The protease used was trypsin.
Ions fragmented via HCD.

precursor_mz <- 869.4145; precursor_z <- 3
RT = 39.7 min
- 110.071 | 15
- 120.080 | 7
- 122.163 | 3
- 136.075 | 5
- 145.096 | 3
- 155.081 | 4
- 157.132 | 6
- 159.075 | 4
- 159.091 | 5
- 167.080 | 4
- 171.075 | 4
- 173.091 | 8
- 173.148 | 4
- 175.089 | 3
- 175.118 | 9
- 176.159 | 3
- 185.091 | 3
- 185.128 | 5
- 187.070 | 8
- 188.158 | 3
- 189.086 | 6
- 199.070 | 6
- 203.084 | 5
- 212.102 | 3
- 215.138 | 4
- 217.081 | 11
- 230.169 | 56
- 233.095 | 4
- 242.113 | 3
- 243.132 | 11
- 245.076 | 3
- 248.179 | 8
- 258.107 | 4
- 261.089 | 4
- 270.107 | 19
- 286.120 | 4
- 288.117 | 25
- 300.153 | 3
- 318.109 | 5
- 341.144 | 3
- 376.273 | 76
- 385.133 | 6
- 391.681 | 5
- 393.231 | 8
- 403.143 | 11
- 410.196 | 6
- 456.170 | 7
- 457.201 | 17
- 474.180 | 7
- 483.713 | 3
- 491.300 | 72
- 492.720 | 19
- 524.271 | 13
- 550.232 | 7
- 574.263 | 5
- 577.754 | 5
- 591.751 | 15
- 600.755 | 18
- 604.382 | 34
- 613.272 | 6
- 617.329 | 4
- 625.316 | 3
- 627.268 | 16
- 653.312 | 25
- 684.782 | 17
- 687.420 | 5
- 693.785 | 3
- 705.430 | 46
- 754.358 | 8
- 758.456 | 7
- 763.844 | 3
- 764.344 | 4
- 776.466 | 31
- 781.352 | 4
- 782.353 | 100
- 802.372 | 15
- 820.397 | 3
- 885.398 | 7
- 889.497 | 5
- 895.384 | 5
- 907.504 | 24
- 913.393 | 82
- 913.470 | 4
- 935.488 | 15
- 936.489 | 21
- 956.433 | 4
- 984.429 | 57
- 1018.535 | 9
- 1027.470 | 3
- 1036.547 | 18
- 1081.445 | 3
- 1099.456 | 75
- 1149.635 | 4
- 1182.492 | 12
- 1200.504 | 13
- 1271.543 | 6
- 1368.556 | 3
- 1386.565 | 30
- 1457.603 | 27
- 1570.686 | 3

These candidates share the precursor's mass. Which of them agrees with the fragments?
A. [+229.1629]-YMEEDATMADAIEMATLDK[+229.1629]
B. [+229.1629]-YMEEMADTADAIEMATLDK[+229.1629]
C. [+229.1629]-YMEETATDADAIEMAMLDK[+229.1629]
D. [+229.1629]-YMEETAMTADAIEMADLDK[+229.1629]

[+229.1629]-YMEEMADTADAIEMATLDK[+229.1629], choice B. Match counts for b and y ions: 17 for A, 20 for B, 7 for C and 7 for D.

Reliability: 0.99
Peaks accounted for:
Y immonium: 136.075
int TA-CO: 145.096
int TA-H2O: 155.081
int AI-CO: 157.132
int AD-CO: 159.075
int TA: 173.091
int MA-CO: 175.089
int AI: 185.128
int AD: 187.070
int DT-CO: 189.086
int DT-H2O: 199.070
int MA: 203.084
int TL: 215.138
int DT: 217.081
cleaved tag: 230.169
int ME-CO: 233.095
int IE: 243.132
int ADA: 258.107
int ME: 261.089
int ADT-H2O: 270.107
int ADT: 288.117
int DAI: 300.153
int MAD: 318.109
y1: 376.273
b1: 393.231
int DTAD: 403.143
y2: 491.300
b2: 524.271
y3: 604.382
a3: 625.316
b3: 653.312
y4-H2O: 687.420
y4: 705.430
a4: 754.358
y5-H2O: 758.456
b4-H2O: 764.344
y5: 776.466
b4: 782.353
a5: 885.398
y6-H2O: 889.497
b5-H2O: 895.384
y6: 907.504
b5: 913.393
a6: 956.433
b6: 984.429
y7-H2O: 1018.535
y7: 1036.547
b7-H2O: 1081.445
b7: 1099.456
y8: 1149.635
b8-H2O: 1182.492
b8: 1200.504
b9: 1271.543
b10-H2O: 1368.556
b10: 1386.565
b11: 1457.603
b12: 1570.686